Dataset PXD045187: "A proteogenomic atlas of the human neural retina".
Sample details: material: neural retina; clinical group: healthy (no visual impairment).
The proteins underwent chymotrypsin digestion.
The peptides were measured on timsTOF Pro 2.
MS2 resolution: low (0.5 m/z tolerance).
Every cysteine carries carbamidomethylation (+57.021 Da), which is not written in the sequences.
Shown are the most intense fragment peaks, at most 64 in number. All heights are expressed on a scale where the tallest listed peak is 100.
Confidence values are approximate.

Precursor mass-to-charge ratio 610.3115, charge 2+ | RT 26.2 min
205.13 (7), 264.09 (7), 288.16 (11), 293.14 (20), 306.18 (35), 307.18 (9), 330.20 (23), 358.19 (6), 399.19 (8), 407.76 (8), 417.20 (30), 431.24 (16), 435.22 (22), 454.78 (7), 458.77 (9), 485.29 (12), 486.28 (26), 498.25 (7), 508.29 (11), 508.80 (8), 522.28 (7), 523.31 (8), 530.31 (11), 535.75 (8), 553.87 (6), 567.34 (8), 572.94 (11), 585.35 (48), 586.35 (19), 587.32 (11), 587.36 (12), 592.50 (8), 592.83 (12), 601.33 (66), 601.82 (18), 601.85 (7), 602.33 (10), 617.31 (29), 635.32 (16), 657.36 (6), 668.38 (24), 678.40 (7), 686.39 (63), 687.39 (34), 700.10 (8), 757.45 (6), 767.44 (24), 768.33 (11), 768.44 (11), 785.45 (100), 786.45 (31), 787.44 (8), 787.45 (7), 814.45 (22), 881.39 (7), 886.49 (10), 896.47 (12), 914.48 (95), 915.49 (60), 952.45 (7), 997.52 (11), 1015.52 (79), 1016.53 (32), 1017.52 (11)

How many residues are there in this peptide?
Residue count: 10.

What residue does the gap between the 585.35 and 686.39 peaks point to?
They sit 101.04 apart, and that matches threonine (T) (residue mass 101.05).

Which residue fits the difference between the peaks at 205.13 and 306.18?
A gap of 101.05 fits threonine (T), residue mass 101.05.

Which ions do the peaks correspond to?
205.13 -> y1 +W, 306.18 -> y2 +T, 435.22 -> y3 +E, 635.32 -> y5 +TV, 486.28 -> b4, 585.35 -> b5 +V, 293.14 -> b5 2+, 686.39 -> b6 +T, 785.45 -> b7 +V, 914.48 -> b8 +E, 1015.52 -> b9 +T, 508.29 -> b9 2+, 288.16 -> y2-H2O, 417.20 -> y3-H2O, 617.31 -> y5-H2O, 567.34 -> b5-H2O, 668.38 -> b6-H2O, 767.44 -> b7-H2O, 896.47 -> b8-H2O, 997.52 -> b9-H2O, 757.45 -> a7, 886.49 -> a8, 601.33 -> parent-H2O 2+, 586.35 -> b5 isotope, 687.39 -> b6 isotope, 768.33 -> b7-H2O isotope, 786.45 -> b7 isotope, 915.49 -> b8 isotope, 1016.53 -> b9 isotope

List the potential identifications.
KEEVVTVETW, 99%

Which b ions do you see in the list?
b4, b5, b6, b7, b8 and b9.

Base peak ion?
The peak at m/z 785.45 is b7: the first 7 residues (KEEVVTV), charge 1+.

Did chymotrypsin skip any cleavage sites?
The peptide contains none.

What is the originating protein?
Glutathione S-transferase P (GSTP1, P09211), residues 30 to 39.